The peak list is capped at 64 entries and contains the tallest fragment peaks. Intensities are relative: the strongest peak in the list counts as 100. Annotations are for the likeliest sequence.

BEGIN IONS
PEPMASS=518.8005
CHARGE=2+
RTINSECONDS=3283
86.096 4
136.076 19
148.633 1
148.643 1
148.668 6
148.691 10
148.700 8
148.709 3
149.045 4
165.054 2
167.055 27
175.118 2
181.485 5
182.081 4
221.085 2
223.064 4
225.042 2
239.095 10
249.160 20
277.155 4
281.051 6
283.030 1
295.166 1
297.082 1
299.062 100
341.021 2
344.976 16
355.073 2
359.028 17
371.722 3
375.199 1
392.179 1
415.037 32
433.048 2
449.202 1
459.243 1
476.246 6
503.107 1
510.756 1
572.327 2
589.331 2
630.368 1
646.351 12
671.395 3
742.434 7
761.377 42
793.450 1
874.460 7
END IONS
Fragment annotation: 182.08 is y(1) +Y, 295.17 is y(2) +L, 459.24 is b(4), 572.33 is b(5) +L, 671.40 is b(6) +V, 742.43 is b(7) +A, 371.72 is b(7)++, 277.16 is y(2)-H2O, 86.10 is imm. L/I, 136.08 is imm. Y
Possible identities:
* LAHHLVALY, leaning
Precursor neutral mass: 1035.586 Da

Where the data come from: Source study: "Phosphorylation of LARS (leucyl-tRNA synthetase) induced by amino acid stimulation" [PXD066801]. The biological source of the sample is Homo sapiens. The study asks which post-translational modifications leucyl-tRNA synthetase (LARS) acquires when cells are stimulated with amino acids, linked to its lysosomal, mTORC1-activating role. FLAG-tagged LARS expressed in HEK293T cells was affinity-purified after 24 h amino acid starvation or after 1 h amino acid restimulation, and the LARS gel band was analysed for phosphorylation. Sample details: strain: HEK293T; material: cells; genotype: overexpression of FLAG-tagged LARS; extract: anti-FLAG affinity purification, in-gel digest of LARS band. Proteolytic enzyme: trypsin. Acquisition instrument: Orbitrap Eclipse.